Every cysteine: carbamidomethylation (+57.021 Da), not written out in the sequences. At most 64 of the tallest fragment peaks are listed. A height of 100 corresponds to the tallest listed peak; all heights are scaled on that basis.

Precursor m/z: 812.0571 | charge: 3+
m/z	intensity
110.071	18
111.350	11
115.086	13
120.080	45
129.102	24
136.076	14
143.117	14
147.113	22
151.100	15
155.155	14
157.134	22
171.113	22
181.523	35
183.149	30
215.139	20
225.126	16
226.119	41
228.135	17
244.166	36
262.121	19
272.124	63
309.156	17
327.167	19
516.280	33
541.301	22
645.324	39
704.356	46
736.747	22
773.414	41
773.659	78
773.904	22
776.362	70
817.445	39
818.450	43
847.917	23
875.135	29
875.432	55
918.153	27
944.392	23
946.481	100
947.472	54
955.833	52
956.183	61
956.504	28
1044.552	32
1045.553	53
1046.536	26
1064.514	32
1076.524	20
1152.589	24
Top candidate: GDVVGIDLGTTNSCVAVMEGSQPK (0.90)
PTMs: only the fixed ones
Theoretical neutral mass: 2433.1516 Da
Backbone bonds with an ion: 9 of 23
Protein's organism: Toxoplasma gondii
Precursor neutral mass: 2433.149 Da
Marked peaks: 147.113 -> y1; 244.166 -> y2; 516.280 -> y5; 645.324 -> y6; 776.362 -> y7; 875.432 -> y8; 946.481 -> y9; 272.124 -> b3; 541.301 -> b6; 129.102 -> y1-18

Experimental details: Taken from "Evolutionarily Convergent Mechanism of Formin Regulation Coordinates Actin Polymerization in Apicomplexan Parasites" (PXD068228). The sample comes from Toxoplasma gondii ME49. Sample conditions: strain: ME49; extract: in-gel tryptic digest. The digest was prepared with trypsin. Instrument of acquisition: Orbitrap Eclipse.